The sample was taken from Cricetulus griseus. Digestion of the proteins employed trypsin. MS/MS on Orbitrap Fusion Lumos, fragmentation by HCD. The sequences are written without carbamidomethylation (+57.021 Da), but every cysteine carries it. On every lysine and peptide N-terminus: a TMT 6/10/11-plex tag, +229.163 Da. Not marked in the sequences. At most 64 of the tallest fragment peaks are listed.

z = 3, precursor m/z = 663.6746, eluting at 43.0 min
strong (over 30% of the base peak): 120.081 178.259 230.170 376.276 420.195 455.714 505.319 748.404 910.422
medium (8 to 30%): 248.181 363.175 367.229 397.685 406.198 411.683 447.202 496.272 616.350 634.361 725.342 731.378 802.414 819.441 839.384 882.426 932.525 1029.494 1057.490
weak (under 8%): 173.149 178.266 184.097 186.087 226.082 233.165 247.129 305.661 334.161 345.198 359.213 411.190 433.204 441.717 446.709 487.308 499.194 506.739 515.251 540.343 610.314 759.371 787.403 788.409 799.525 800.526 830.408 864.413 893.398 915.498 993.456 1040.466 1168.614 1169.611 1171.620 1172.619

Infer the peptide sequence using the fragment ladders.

Precursor m/z 663.6746, charge 3+, neutral mass 1988.002 Da.

y ladder (C-terminus first), start = water + proton (19.018):
y1 376.276: +357.258 = K(+229.16)
y2 505.319: +129.043 = E
y3 634.361: +129.042 = E
y4 748.404: +114.043 = N
y5 819.441: +71.037 = A
y6 932.525: +113.084 = L/I
From: last y ion; to: whole peptide (MH+); difference: 1056.48 = a gap that this step does not resolve

The b series is read from the N-terminus and starts from a proton (1.007):
b1 367.229: +366.222 = H with the terminal +229.16
b2 496.272: +129.043 = E
b3 610.314: +114.042 = N
b4 725.342: +115.028 = D
b5 839.384: +114.042 = N
b6 910.422: +71.038 = A
b7 1057.490: +147.068 = F

The peptide that matches is HENDNAFLANEEK, with a calculated mass of 1988.001 Da. Note that the steps do not separate L from I.

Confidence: 99%
Peak identities: 120.081 (imm. F); 186.087 (NA internal); 230.170 (intact tag); 305.661 (b3²⁺); 363.175 (b4²⁺); 367.229 (b1); 376.276 (y1); 411.190 (b5-H2O²⁺); 411.683 (b5-NH3²⁺); 420.195 (b5²⁺); 446.709 (b6-H2O²⁺); 447.202 (b6-NH3²⁺); 455.714 (b6²⁺); 487.308 (y2-H2O); 496.272 (b2); 505.319 (y2); 610.314 (b3); 616.350 (y3-H2O); 634.361 (y3); 725.342 (b4); 731.378 (y4-NH3); 748.404 (y4); 802.414 (y5-NH3); 819.441 (y5); 839.384 (b5); 882.426 (a6); 893.398 (b6-NH3); 910.422 (b6); 915.498 (y6-NH3); 932.525 (y6); 1029.494 (a7); 1040.466 (b7-NH3); 1057.490 (b7)